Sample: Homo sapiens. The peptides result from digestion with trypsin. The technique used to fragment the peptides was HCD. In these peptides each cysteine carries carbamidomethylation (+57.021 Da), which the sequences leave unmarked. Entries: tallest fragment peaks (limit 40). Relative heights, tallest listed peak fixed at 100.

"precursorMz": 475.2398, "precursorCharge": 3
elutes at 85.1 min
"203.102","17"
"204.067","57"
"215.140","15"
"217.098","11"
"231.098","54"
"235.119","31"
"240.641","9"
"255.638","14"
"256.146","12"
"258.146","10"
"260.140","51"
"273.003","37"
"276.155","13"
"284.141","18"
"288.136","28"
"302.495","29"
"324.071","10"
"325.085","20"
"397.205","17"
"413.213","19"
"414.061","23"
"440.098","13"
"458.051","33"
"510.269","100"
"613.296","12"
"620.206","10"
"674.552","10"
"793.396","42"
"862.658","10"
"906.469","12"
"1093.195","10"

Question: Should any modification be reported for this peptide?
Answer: No, there is none to report.

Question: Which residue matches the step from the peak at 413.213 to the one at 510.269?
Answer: Subtraction gives 97.056, which matches the residue mass of proline (P) (97.053).

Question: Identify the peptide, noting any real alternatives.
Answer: TWTELPWPHEK 0.99

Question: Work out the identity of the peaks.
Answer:
203.102 → internal TE-CO
231.098 → internal TE
235.119 → internal PH
255.638 → y4²⁺
256.146 → internal PW-CO
258.146 → y2-H2O
260.140 → a2
276.155 → y2
284.141 → internal PW
288.136 → b2
397.205 → y6²⁺
413.213 → y3
510.269 → y4
613.296 → b5-H2O
793.396 → y6
906.469 → y7

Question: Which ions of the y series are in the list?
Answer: y2, y3, y4, y6 and y7.

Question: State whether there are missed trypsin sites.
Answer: It has none.

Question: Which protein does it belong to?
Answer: Hemopexin (HPX, P02790), residues 392 to 402.

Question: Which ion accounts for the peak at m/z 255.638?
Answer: The signal at m/z 255.638 is annotated y4²⁺: the last 4 residues (PHEK), charge 2+.